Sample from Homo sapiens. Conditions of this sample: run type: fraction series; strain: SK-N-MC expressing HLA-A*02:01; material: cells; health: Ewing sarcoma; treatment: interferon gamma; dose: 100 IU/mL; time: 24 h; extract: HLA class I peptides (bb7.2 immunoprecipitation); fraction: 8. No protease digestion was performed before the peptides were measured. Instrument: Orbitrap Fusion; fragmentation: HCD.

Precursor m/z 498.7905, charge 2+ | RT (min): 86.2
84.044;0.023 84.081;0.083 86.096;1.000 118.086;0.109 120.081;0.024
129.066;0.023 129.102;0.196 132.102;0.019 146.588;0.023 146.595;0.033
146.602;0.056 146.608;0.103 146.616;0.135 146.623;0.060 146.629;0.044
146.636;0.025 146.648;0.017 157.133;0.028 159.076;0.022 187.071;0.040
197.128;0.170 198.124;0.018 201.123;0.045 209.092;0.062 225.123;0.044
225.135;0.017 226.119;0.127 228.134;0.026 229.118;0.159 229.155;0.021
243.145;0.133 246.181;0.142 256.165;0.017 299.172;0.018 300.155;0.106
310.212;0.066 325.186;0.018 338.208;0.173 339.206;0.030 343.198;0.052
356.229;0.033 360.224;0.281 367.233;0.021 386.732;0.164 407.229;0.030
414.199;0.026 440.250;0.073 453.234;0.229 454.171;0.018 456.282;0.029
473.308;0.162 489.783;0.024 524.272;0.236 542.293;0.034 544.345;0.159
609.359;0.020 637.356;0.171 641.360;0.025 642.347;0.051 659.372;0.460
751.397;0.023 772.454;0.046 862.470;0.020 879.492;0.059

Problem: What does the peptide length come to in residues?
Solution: 9 residues.

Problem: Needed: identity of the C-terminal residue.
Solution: Valine, symbol V.

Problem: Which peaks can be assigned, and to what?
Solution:
  118.086 y1
  246.181 y2
  360.224 y3
  473.308 y4
  544.345 y5
  659.372 y6
  772.454 y7
  386.732 y7^2
  225.123 b2
  338.208 b3
  453.234 b4
  524.272 b5
  637.356 b6
  751.397 b7
  879.492 b8
  440.250 b8^2
  229.155 y2-17
  343.198 y3-17
  456.282 y4-17
  641.360 y6-18
  642.347 y6-17
  862.470 b8-17
  84.044 a1
  197.128 a2
  310.212 a3
  609.359 a6
  489.783 precursor-18^2
  159.076 internal DA-28
  187.071 internal DA
  201.123 internal ID-28
  228.134 internal IN
  229.118 internal ID
  243.145 internal NK
  299.172 internal AIN
  300.155 internal IDA
  356.229 internal INK
  414.199 internal DAIN
  84.081 imm(K-17)
  86.096 imm(L/I)

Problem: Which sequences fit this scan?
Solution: [-17.0265]-QIIDAINKV
Certainty: almost certain

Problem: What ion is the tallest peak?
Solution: It is imm(L/I) at m/z 86.096: the immonium ion of leucine or isoleucine.

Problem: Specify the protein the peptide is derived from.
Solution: Collagen alpha-3(VI) chain (COL6A3, P12111), residues 1701 to 1709.

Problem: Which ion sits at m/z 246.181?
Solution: The ion y2 accounts for m/z 246.181: the last 2 residues (KV), charge 1+.